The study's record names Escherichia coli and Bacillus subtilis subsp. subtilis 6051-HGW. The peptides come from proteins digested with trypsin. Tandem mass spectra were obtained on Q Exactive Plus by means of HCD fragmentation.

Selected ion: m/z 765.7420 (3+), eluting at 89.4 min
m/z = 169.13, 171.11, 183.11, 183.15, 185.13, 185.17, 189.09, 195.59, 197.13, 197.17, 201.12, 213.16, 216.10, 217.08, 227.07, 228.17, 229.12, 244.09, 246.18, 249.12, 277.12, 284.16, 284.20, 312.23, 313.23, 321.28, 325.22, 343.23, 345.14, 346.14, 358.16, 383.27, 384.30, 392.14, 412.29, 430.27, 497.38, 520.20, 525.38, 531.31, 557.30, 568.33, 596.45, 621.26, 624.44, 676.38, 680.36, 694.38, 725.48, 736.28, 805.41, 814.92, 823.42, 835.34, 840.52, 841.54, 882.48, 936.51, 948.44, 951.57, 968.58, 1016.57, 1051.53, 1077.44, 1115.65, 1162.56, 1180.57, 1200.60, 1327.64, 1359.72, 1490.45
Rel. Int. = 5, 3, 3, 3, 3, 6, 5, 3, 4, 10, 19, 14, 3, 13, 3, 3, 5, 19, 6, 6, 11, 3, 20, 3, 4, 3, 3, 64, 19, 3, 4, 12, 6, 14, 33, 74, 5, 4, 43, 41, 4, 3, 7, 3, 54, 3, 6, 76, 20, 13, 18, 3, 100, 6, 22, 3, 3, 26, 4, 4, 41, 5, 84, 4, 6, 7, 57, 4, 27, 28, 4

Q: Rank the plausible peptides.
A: KIAVLVTDQFEDIEYTSPVK
Estimated probability: 99%
Alternative assignments: none in contention

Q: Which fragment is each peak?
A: 169.13 (PV-CO internal), 171.11 (AV internal), 183.11 (VT-H2O internal), 185.13 (IA internal), 185.17 (VL-CO internal), 189.09 (TS internal), 197.13 (PV internal), 201.12 (VT internal), 213.16 (VL internal), 216.10 (DQ-CO internal), 217.08 (TD internal), 228.17 (y2-H2O), 229.12 (DI internal), 244.09 (DQ internal), 246.18 (y2), 249.12 (FE-CO internal), 277.12 (FE internal), 284.16 (SPV internal), 284.20 (IAV internal), 312.23 (VLV internal), 313.23 (b3), 325.22 (y3-H2O), 343.23 (y3), 345.14 (TDQ internal), 358.16 (EDI internal), 383.27 (AVLV internal), 384.30 (a4), 392.14 (FED internal), 412.29 (b4), 430.27 (y4), 497.38 (a5), 520.20 (DQFE internal), 525.38 (b5), 531.31 (y5), 596.45 (a6), 624.44 (b6), 680.36 (b12²⁺), 694.38 (y6), 725.48 (b7), 805.41 (y7-H2O), 823.42 (y7), 840.52 (b8), 936.51 (y8), 968.58 (b9), 1051.53 (y9), 1115.65 (b10), 1162.56 (y10-H2O), 1180.57 (y10), 1327.64 (y11), 1359.72 (b12)

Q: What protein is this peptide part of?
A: Putative cysteine protease YraA (yraA, O06006, Bacillus subtilis), residues 4 to 23.

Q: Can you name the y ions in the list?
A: y2, y3, y4, y5, y6, y7, y8, y9, y10 and y11.

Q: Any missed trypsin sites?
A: 1, after K1.